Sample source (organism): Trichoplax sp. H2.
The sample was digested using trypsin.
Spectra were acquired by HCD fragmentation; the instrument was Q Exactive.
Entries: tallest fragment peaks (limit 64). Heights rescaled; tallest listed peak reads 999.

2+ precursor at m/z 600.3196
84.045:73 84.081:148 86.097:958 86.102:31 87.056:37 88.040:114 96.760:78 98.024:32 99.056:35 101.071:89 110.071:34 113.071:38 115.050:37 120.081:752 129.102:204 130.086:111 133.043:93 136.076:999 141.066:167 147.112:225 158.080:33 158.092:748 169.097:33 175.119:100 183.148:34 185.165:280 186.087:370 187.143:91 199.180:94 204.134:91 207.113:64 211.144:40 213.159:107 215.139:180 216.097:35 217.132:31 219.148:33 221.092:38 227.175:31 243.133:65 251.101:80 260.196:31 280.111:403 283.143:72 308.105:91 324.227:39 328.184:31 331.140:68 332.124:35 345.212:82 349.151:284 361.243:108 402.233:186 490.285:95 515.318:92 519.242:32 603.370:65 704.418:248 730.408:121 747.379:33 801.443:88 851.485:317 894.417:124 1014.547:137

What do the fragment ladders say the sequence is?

Converting the precursor at m/z 600.3196 (2+) to neutral mass gives 1198.625 Da.

The y ions, taken from the C-terminus, build up from water plus a proton (19.018):
y1 147.112: +128.094 = K
y2 260.196: +113.084 = L/I
y3 361.243: +101.047 = T
y4 490.285: +129.042 = E
y5 603.370: +113.085 = L/I
y6 704.418: +101.048 = T
y7 851.485: +147.067 = F
y8 1014.547: +163.062 = Y
Last y -> MH+ (whole peptide): 185.08 = possibly A + N, or G + Q (order not shown)

b ions: N-terminus first, starting mass one proton (1.007):
b2 186.087: +185.080 = possibly A + N, or G + Q (order not shown)
b3 349.151: +163.064 = Y

Together the steps give [185.080 Da]YFTLETLK, with each open stretch written as its mass. L is written for L/I.

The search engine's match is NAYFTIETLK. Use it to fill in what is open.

185.080: NA, 185.080 by calculation
The peptide's calculated mass is 1198.623 Da.

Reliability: 0.99
Assignments:
- Imm-Y, 136.076
- Imm-L/I, 86.097
- Imm-F, 120.081
- a2, 158.092
- b2, 186.087
- y7, 851.485
- b3, 349.151
- y6, 704.418
- y1, 147.112
- y1-H2O, 129.102
- int. TI, 215.139
- Imm-K-NH3, 84.081
- y8, 1014.547
- y1-NH3, 130.086
- y3, 361.243
- y4, 490.285
- int. TI-CO, 187.143
- Imm-E-H2O, 84.045
- b3-H2O, 331.140
- y5, 603.370
- int. IE, 243.133
- a1, 87.056
- b3-NH3, 332.124
- y2, 260.196
Probably co-isolated: IVDYGDSFTASQLGPTK (3+), giving b2 213.159, b3 328.184, y3 345.212, y4 402.233, y5 515.318, y7 730.408, y8 801.443